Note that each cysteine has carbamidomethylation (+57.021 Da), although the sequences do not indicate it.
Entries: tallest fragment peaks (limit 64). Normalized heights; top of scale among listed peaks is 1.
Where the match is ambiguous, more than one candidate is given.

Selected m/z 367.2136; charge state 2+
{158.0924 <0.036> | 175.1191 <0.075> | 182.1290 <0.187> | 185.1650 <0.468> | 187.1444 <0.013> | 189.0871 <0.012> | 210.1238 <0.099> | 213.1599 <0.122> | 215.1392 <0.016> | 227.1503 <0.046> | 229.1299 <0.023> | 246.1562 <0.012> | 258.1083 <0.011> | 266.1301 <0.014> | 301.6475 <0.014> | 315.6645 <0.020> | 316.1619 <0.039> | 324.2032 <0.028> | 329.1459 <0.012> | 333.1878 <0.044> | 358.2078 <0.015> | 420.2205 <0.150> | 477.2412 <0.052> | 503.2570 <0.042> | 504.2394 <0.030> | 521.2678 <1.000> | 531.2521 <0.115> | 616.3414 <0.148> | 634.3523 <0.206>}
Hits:
  VLTSASR	good
Calculated monoisotopic mass: 732.4130 Da
Precursor mass error: -0.5 ppm
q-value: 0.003
Observed mass: 732.413 Da
Peak labels:
158.0924	y1-NH3
175.1191	y1
185.1650	a2
187.1444	internal LT-CO
189.0871	internal TS
213.1599	b2
215.1392	internal LT
316.1619	y3-NH3
333.1878	y3
358.2078	parent-H2O^2
420.2205	y4
503.2570	y5-H2O
504.2394	y5-NH3
521.2678	y5
616.3414	y6-H2O
634.3523	y6

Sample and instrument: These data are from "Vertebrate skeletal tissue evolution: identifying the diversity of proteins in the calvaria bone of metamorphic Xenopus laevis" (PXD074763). The material is from Xenopus laevis. Experimental condition: material: calvaria bone (frontoparietal); time: stage NF60 (metamorphic tadpole). Digested with trypsin. Acquired on Q Exactive HF-X. The software merged each recognised isotope cluster into one peak at charge 1.